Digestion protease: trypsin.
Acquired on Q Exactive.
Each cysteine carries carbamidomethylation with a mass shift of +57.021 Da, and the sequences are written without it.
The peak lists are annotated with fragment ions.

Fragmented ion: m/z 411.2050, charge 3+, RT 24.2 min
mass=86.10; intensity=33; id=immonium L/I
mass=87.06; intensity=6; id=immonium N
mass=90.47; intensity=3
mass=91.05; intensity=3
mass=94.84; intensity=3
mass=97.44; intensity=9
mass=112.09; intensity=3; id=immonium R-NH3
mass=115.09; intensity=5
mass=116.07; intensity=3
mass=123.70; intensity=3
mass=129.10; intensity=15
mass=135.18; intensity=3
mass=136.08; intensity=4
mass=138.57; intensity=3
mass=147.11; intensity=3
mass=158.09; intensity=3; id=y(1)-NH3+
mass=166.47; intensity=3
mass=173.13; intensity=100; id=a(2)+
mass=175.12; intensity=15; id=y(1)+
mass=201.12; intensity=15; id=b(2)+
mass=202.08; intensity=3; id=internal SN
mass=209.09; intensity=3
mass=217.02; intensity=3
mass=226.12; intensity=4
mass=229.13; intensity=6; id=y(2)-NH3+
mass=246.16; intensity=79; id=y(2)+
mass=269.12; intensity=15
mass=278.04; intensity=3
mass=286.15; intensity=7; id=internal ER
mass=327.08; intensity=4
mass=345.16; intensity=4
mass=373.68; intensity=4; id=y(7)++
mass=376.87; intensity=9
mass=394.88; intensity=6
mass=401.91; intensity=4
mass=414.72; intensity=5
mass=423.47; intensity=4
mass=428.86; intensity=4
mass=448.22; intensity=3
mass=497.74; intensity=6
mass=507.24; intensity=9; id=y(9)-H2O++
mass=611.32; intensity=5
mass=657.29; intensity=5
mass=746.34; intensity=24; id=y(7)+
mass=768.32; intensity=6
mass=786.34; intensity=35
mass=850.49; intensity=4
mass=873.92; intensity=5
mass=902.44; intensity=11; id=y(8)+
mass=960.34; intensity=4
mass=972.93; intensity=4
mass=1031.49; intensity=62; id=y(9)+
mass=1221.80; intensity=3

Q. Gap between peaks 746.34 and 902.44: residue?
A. A difference of 156.10 is observed; it matches arginine (R), residue mass 156.10.

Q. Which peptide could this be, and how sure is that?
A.
  SIERPSNSDAR (0.99)

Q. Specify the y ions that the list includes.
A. y1, y2, y7, y8 and y9.

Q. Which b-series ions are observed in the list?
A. b2.